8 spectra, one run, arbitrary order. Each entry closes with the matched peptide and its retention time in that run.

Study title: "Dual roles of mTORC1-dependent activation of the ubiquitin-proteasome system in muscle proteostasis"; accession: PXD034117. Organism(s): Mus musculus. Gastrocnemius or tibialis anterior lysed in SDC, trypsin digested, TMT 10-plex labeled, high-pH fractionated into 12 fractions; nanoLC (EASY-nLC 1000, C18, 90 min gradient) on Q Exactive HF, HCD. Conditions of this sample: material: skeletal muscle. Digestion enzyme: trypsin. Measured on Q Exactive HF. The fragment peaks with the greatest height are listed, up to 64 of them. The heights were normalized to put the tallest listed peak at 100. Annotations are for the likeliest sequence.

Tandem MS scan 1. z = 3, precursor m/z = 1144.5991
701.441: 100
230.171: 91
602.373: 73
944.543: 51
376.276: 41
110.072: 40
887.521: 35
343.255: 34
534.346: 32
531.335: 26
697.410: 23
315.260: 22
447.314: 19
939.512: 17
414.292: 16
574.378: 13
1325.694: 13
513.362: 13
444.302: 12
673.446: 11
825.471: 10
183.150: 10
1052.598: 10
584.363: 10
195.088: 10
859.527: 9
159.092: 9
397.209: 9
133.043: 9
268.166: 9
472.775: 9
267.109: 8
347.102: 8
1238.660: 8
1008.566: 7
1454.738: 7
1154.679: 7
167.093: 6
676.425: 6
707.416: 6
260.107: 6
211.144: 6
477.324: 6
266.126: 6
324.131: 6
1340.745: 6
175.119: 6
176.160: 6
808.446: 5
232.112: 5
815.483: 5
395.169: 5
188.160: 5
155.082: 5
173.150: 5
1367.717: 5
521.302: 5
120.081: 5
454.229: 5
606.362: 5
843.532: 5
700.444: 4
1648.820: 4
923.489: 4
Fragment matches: 376.276 y1 +K[TMT6plex], 447.314 y2 +A, 534.346 y3 +S, 697.410 y4 +Y, 825.471 y5 +Q, 939.512 y6 +N, 1052.598 y7 +L, 1238.660 y9 +GE, 1325.694 y10 +S, 1454.738 y11 +E, 1648.820 y13 +GH, 343.255 b1 +[TMT6plex]-I, 444.302 b2 +T, 531.335 b3 +S, 602.373 b4 +A, 701.441 b5 +V, 887.521 b6 +W, 944.543 b7 +G, 1154.679 b9 +PL, 1340.745 b11 +GE, 808.446 y5-NH3, 584.363 b4-H2O, 315.260 a1, 574.378 a4, 673.446 a5, 859.527 a6, 155.082 internal GP, 167.093 internal GH-CO, 183.150 internal PL-CO, 195.088 internal GH, 211.144 internal PL, 232.112 internal C[Carbamidomethyl]V-CO, 260.107 internal C[Carbamidomethyl]V, 266.126 internal AGH, 267.109 internal HE, 268.166 internal GPL, 324.131 internal GHE, 347.102 internal GEC[Carbamidomethyl], 395.169 internal AGHE, 397.209 internal PLGE, 110.072 immonium H, 133.043 immonium C(cam), 159.092 immonium W, 230.171 tag ion
Top hit: [TMT6plex]-ITSAVWGPLGEC[Carbamidomethyl]VIAGHESGELNQYSAK[TMT6plex], probability 0.99
Retention time: 76.4 min

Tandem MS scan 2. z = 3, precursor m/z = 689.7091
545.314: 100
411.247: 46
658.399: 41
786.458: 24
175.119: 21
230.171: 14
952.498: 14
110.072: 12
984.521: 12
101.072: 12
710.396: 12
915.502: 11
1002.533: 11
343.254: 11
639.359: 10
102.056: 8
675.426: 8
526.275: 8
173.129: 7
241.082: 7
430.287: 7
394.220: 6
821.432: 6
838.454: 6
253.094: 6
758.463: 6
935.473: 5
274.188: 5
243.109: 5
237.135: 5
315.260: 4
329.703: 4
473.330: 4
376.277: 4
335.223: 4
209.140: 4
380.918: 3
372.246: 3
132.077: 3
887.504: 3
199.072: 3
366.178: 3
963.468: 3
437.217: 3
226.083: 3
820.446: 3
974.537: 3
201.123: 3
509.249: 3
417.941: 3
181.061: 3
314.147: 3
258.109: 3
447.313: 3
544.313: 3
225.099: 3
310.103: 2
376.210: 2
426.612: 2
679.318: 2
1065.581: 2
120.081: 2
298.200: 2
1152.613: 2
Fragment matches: 175.119 y1 +R, 274.188 y2 +V, 411.247 y3 +H, 526.275 y4 +D, 639.359 y5 +L, 710.396 y6 +A, 838.454 y7 +Q, 952.498 y8 +N, 1065.581 y9 +I, 1152.613 y10 +S, 343.254 b1 +[TMT6plex]-L, 430.287 b2 +S, 545.314 b3 +D, 658.399 b4 +L, 786.458 b5 +Q, 915.502 b6 +E, 1002.533 b7 +S, 394.220 y3-NH3, 509.249 y4-NH3, 820.446 y7-H2O, 821.432 y7-NH3, 935.473 y8-NH3, 984.521 b7-H2O, 315.260 a1, 758.463 a5, 887.504 a6, 974.537 a7, 173.129 internal SI-CO, 201.123 internal SI, 209.140 internal HV-CO, 225.099 internal DH-CO, 237.135 internal HV, 243.109 internal NQ, 253.094 internal DH, 258.109 internal QE, 314.147 internal NQA, 366.178 internal LDH, 437.217 internal ALDH, 101.072 immonium Q, 102.056 immonium E, 110.072 immonium H, 230.171 tag ion
Top hit: [TMT6plex]-LSDLQESINQALDHVR, probability 0.99
Retention time: 78.9 min

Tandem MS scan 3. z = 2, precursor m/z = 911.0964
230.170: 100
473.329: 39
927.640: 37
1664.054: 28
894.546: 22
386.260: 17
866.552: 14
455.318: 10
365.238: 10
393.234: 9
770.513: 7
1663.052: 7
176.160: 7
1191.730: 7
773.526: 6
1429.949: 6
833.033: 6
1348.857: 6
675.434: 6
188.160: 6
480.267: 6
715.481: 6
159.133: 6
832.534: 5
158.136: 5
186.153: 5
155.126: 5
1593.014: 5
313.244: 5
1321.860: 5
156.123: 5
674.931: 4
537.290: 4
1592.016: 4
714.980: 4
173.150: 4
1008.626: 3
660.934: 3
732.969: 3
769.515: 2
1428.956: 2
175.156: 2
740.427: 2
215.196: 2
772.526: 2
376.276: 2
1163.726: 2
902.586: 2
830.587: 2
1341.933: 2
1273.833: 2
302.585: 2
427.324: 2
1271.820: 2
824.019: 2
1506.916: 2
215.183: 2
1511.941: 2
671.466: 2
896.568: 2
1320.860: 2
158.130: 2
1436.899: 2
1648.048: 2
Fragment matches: 376.276 y1 +K[TMT6plex], 473.329 y2 +P, 830.587 y3 +K[TMT6plex], 927.640 y4 +P, 1341.933 y6 +GK[TMT6plex], 671.466 y6²⁺, 1428.956 y7 +S, 714.980 y7²⁺, 393.234 b1 +[TMT6plex]-Y, 480.267 b2 +S, 537.290 b3 +G, 894.546 b4 +K[TMT6plex], 1348.857 b6 +PK[TMT6plex], 674.931 b6²⁺, 455.318 y2-H2O, 365.238 a1, 866.552 a4, 1320.860 a6, 902.586 p-NH3²⁺, 230.170 tag ion, 675.434 b6²⁺ 13C, 715.481 y7²⁺ 13C
Top hit: [TMT6plex]-YSGK[TMT6plex]PK[TMT6plex]PK[TMT6plex], probability 0.99
Retention time: 23.8 min

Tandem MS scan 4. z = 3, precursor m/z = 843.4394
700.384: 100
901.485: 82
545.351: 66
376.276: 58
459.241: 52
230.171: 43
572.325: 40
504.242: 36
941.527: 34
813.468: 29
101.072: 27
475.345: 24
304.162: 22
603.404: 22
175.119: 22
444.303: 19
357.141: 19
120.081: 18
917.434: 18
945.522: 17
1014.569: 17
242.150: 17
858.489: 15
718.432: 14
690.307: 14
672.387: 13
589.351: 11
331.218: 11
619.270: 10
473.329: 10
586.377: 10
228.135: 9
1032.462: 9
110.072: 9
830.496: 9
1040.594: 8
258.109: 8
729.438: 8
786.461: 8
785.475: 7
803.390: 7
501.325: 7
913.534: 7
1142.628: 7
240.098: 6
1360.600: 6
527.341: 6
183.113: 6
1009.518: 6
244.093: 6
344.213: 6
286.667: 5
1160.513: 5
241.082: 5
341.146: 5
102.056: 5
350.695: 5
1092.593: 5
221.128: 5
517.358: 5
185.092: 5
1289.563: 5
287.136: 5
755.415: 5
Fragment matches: 376.276 y1 +K[TMT6plex], 475.345 y2 +V, 603.404 y3 +Q, 718.432 y4 +D, 1009.518 y7 +SGM[Oxidation], 331.218 b1 +[TMT6plex]-T, 444.303 b2 +L, 545.351 b3 +T, 729.438 b5 +PS, 786.461 b6 +G, 901.485 b7 +D, 1014.569 b8 +L, 1142.628 b9 +Q, 586.377 y3-NH3, 858.489 y6-CH4SO, 945.522 y7-CH4SO, 1092.593 y8-CH4SO, 527.341 b3-H2O, 517.358 a3, 357.141 internal PSGD, 101.072 immonium Q, 102.056 immonium E, 120.081 immonium F, 230.171 tag ion
Top hit: [TMT6plex]-TLTPSGDLQETFSGM[Oxidation]DQVK[TMT6plex], probability 0.99
Probable second peptide in the scan: [TMT6plex]-NDLQLQVQAEQDNLADAEER (3+), giving 175.119 y1, 304.162 y2, 459.241 b2, 504.242 y4, 572.325 b3, 619.270 y5, 690.307 y6, 700.384 b4, 803.390 y7, 813.468 b5, 917.434 y8, 941.527 b6, 1032.462 y9, 1040.594 b7, 1160.513 y10, 1289.563 y11, 1360.600 y12
Retention time: 63.3 min

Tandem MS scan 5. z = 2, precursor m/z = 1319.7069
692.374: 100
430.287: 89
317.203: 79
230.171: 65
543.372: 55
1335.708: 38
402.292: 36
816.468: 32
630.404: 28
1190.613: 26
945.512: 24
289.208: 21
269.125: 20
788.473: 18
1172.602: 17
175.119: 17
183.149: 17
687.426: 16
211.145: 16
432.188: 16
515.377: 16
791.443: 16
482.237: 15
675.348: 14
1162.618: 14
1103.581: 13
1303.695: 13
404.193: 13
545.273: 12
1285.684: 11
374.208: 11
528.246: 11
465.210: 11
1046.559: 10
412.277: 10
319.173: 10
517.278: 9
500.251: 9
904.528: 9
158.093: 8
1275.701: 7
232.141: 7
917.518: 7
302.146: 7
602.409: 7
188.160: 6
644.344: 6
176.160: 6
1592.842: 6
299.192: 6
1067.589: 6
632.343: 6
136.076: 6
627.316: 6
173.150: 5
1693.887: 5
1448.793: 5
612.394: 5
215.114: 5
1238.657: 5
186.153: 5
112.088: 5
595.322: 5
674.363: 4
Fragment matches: 175.119 y1 +R, 232.141 y2 +G, 319.173 y3 +S, 482.237 y4 +Y, 595.322 y5 +I, 692.374 y6 +P, 791.443 y7 +V, 904.528 y8 +L, 1067.589 y9 +Y, 1238.657 y11 +GN, 1335.708 y12 +P, 1448.793 y13 +L, 1592.842 y15 +GS, 1693.887 y16 +T, 317.203 b1 +[TMT6plex]-S, 430.287 b2 +L, 543.372 b3 +L, 630.404 b4 +S, 687.426 b5 +G, 816.468 b6 +E, 945.512 b7 +E, 1046.559 b8 +T, 1103.581 b9 +G, 1190.613 b10 +S, 1303.695 b11 +L, 158.093 y1-NH3, 215.114 y2-NH3, 302.146 y3-NH3, 465.210 y4-NH3, 674.363 y6-H2O, 675.348 y6-NH3, 412.277 b2-H2O, 612.394 b4-H2O, 1172.602 b10-H2O, 1285.684 b11-H2O, 289.208 a1, 402.292 a2, 515.377 a3, 602.409 a4, 788.473 a6, 917.518 a7, 1162.618 a10, 1275.701 a11, 183.149 internal LP-CO, 211.145 internal LP, 269.125 internal PGN, 374.208 internal PIY, 432.188 internal PGNY, 545.273 internal PGNYL, 644.344 internal PGNYLV, 112.088 immonium R-NH3, 136.076 immonium Y, 230.171 tag ion
Top hit: [TMT6plex]-SLLSGEETGSLPGNYLVPIYSGR, probability 0.99
Retention time: 80.9 min

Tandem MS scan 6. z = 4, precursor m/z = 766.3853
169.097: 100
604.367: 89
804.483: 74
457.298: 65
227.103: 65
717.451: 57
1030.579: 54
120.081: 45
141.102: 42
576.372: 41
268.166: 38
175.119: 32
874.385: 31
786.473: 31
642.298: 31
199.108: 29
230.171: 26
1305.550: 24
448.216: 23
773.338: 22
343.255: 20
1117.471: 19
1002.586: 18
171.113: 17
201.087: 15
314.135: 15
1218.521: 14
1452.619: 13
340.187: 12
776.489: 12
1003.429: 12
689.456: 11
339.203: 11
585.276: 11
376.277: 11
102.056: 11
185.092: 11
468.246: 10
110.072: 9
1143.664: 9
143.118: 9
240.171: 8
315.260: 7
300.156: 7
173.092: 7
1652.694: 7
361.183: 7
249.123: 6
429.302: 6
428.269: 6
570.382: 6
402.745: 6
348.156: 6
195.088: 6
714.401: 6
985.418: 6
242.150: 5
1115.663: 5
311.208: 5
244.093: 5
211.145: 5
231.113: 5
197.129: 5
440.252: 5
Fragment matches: 175.119 y1 +R, 361.183 y3 +AD, 448.216 y4 +S, 585.276 y5 +H, 642.298 y6 +G, 773.338 y7 +M, 874.385 y8 +T, 1003.429 y9 +E, 1117.471 y10 +N, 1218.521 y11 +T, 1305.550 y12 +S, 1452.619 y13 +F, 1652.694 y15 +AE, 343.255 b1 +[TMT6plex]-L, 457.298 b2 +N, 604.367 b3 +F, 717.451 b4 +L, 804.483 b5 +S, 1030.579 b7 +PE, 1143.664 b8 +L, 985.418 y9-H2O, 786.473 b5-H2O, 315.260 a1, 429.302 a2, 576.372 a3, 689.456 a4, 776.489 a5, 1002.586 a7, 1115.663 a8, 141.102 internal PA-CO, 143.118 internal AV-CO, 169.097 internal PA, 171.113 internal AV, 173.092 internal AE-CO, 185.092 internal SP, 195.088 internal GH, 199.108 internal PE-CO, 201.087 internal AE, 211.145 internal LP, 227.103 internal PE, 242.150 internal AVA, 244.093 internal NE, 268.166 internal PAV, 300.156 internal VAE, 314.135 internal SPE, 339.203 internal PAVA, 340.187 internal PEL, 348.156 internal AEF, 468.246 internal PAVAE, 102.056 immonium E, 110.072 immonium H, 120.081 immonium F, 230.171 tag ion
Top hit: [TMT6plex]-LNFLSPELPAVAEFSTNETMGHSADR, probability 0.99
Retention time: 88.7 min

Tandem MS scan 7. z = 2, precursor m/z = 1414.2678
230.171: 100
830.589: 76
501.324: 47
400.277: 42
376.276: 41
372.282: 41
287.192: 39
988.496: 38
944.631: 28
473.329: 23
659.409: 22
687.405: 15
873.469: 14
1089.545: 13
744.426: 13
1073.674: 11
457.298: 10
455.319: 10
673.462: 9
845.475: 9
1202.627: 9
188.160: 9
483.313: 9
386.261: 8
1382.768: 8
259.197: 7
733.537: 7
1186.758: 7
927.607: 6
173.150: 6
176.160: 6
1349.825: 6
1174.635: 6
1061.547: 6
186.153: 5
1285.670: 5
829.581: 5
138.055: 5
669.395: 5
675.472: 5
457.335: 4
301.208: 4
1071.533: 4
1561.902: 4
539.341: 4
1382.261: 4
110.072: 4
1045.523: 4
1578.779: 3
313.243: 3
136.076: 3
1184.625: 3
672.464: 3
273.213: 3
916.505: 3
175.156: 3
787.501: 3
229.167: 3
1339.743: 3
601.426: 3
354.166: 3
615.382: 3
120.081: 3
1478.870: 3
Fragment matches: 376.276 y1 +K[TMT6plex], 733.537 y2 +K[TMT6plex], 830.589 y3 +P, 944.631 y4 +N, 1073.674 y5 +E, 1186.758 y6 +L, 1349.825 y7 +Y, 1478.870 y8 +E, 287.192 b1 +[TMT6plex]-G, 400.277 b2 +I, 501.324 b3 +T, 687.405 b4 +W, 744.426 b5 +G, 873.469 b6 +E, 988.496 b7 +D, 1089.545 b8 +T, 1202.627 b9 +L, 927.607 y4-NH3, 1561.902 y9-CH4SO, 483.313 b3-H2O, 669.395 b4-H2O, 1071.533 b8-H2O, 1184.625 b9-H2O, 1285.670 b10-CH4SO, 259.197 a1, 372.282 a2, 473.329 a3, 659.409 a4, 845.475 a6, 1061.547 a8, 1174.635 a9, 1382.261 p-CH4SO²⁺, 455.319 internal PK[TMT6plex], 136.076 immonium Y, 230.171 tag ion, 1382.768 p-CH4SO²⁺ 13C
Top hit: [TMT6plex]-GITWGEDTLM[Oxidation]EYLENPK[TMT6plex]K[TMT6plex], probability 0.99
Retention time: 79.2 min

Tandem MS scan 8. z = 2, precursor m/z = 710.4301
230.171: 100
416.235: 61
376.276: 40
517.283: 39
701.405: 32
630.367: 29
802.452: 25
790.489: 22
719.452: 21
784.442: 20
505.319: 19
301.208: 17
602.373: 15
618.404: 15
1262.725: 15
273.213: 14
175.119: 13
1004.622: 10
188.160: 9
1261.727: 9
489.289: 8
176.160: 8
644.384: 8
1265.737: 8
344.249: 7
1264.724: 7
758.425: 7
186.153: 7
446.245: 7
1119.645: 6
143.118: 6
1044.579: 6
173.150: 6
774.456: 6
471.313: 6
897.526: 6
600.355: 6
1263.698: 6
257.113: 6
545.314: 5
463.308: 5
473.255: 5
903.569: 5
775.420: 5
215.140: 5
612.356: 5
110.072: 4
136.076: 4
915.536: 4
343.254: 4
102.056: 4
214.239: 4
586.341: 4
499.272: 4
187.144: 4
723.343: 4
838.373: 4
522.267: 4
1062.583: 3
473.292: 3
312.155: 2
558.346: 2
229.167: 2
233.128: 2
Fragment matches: 376.276 y1 +K[TMT6plex], 505.319 y2 +E, 618.404 y3 +I, 719.452 y4 +T, 790.489 y5 +A, 903.569 y6 +I, 1004.622 y7 +T, 1119.645 y8 +D, 301.208 b1 +[TMT6plex]-A, 416.235 b2 +D, 517.283 b3 +T, 630.367 b4 +I, 701.405 b5 +A, 802.452 b6 +T, 915.536 b7 +I, 1044.579 b8 +E, 499.272 b3-H2O, 612.356 b4-H2O, 784.442 b6-H2O, 897.526 b7-H2O, 273.213 a1, 489.289 a3, 602.373 a4, 774.456 a6, 187.144 internal TI-CO, 215.140 internal TI, 102.056 immonium E, 230.171 tag ion
Top hit: [TMT6plex]-ADTIATIEK[TMT6plex], probability 0.99
Retention time: 50.9 min